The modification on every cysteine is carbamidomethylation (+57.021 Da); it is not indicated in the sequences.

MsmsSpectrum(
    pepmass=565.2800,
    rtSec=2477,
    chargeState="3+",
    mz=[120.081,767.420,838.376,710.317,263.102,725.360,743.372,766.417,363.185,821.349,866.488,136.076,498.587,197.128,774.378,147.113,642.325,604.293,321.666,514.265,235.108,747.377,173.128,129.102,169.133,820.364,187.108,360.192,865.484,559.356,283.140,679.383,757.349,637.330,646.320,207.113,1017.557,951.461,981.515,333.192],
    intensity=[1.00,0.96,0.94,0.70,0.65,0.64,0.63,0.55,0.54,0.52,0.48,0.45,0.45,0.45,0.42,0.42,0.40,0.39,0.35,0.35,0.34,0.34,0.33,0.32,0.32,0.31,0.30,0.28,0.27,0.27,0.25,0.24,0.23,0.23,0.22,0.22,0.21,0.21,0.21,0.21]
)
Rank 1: PVYPGQTLQTEM[Oxidation]WK
Confidence in the match: 99%
Competing matches: none
Formula: C77H116N18O23S | Explained intensity: 48% | Bonds covered: 9 of 13 | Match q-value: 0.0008 | Organism: Homo sapiens | Precursor neutral mass: 1692.818 Da | Order taken from the database: P1-V2, P4-G5, T10-M12
Peak annotations: 129.102 = y(1)-H2O, 136.076 = imm Y, 147.113 = y(1), 169.133 = a(2), 197.128 = b(2), 283.140 = int(PGQ), 333.192 = y(2), 360.192 = b(3), 514.265 = b(5), 642.325 = b(6), 646.320 = y(5)-CH4SO, 710.317 = y(5), 725.360 = b(7)-H2O, 743.372 = b(7), 774.378 = y(6)-CH4SO, 820.364 = y(6)-H2O, 821.349 = y(6)-NH3, 838.376 = y(6), 951.461 = y(7)

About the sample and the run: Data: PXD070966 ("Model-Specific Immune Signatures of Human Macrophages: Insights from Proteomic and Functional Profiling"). Derived from Homo sapiens. Sample conditions: material: PBMC-derived macrophages; treatment: IFN-gamma; dose: 10 ng/mL; time: 48 h; medium: RPMI-1640 with 5% human serum and M-CSF. The digestion used trypsin. Mass spectrometer: Orbitrap Exploris 480. Fragmentation method: HCD.